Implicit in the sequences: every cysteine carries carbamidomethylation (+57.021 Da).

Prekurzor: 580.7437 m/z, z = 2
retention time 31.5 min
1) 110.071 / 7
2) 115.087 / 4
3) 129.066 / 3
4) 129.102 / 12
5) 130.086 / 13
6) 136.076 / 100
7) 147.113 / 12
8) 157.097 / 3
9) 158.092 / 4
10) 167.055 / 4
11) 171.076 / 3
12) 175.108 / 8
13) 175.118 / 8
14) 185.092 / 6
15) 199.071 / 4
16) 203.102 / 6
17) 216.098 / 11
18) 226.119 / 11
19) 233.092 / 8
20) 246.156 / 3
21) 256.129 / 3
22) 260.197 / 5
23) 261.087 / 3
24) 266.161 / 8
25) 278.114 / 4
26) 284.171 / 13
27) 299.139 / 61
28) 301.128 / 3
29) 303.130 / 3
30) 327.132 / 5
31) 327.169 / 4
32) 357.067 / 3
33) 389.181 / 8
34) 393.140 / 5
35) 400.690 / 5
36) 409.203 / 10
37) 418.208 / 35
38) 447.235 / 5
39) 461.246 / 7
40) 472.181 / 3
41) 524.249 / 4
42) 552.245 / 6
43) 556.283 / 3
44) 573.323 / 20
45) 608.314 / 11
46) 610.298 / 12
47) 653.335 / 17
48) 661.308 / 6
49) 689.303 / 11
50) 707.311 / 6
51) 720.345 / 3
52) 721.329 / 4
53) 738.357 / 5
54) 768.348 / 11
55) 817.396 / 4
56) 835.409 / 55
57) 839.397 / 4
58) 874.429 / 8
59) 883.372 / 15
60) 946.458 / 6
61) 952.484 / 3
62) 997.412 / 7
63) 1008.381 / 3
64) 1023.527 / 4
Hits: {"YNDCFNTAR": "high, 99%"}
Elemental formula: C48H69N15O17S | Calculated mass: 1159.4717 Da | Precursor mass error: +1.0 ppm | Explained intensity: 27% | Backbone bonds with an ion: 7 of 8 | Organism: Phaffia rhodozyma | Observed mass: 1159.473 Da | Peptide ends: one end was not made by the enzyme | Stretches of unproven order: N6-T7
Annotation:
136.08 imm Y
883.37 y7
768.35 y6
608.31 y5
175.12 y1
461.25 y4
997.41 y8
393.14 b3
278.11 b2
158.09 y1-NH3
246.16 y2
261.09 b2-NH3

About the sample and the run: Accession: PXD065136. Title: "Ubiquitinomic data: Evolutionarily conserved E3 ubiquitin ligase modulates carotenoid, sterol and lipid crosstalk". Sample species: Phaffia rhodozyma. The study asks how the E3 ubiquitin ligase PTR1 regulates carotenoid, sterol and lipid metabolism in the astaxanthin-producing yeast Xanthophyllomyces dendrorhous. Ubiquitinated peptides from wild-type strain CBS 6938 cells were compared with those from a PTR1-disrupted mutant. Recorded for this sample: strain: CBS 6938; material: cells; time: 12 h culture; extract: K-ε-GG ubiquitin remnant peptide enrichment. The sample was digested using trypsin. Which instrument and fragmentation? Q Exactive HF-X and HCD.